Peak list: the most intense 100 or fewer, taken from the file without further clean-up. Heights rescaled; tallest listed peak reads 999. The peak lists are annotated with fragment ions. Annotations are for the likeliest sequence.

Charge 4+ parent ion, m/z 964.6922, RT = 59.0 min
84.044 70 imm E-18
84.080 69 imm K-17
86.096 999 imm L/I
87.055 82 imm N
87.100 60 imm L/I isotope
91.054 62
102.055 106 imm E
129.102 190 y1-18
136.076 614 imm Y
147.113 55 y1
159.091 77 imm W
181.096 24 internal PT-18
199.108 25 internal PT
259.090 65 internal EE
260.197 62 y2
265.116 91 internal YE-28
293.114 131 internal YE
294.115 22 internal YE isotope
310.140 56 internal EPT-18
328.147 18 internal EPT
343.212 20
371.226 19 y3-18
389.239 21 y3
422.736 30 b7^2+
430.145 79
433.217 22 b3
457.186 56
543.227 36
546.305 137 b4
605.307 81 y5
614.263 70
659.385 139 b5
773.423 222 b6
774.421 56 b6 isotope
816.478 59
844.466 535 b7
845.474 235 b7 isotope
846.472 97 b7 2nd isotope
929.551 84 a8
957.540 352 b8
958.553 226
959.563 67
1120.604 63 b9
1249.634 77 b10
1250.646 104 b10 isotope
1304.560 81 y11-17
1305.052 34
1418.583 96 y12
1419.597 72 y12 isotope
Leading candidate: RFEIINAIYEPTEEEC(+57.02)EWKPDEEDEVSEELK
Est. probability: 0.90
Modifications: carbamidomethylation on C16; Molecular formula: C168H251N39O63S; Calculated mass: 3854.7357 Da; Backbone bonds with an ion: 13 of 30; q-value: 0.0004; Source protein: Nucleosome assembly protein 1-like 1 (Nap1l1, P28656); Location: 117-147; Organism: Mus musculus; Precursor neutral mass: 3854.740 Da; Order not shown by the fragments: R1-E3, P11-K19, P20-V26, S27-E28

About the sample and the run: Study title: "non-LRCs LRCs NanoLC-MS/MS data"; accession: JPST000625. The sample was obtained from Mus musculus. Recorded for this sample: material: neural progenitor cells (CD133+CD24–), lateral ganglionic eminence; genotype: Tet-on H2B-GFP transgenic; treatment: doxycycline pulse at E9.5; time: embryonic day 17.5. Cleaved with trypsin. Mass spectrometer: Q Exactive.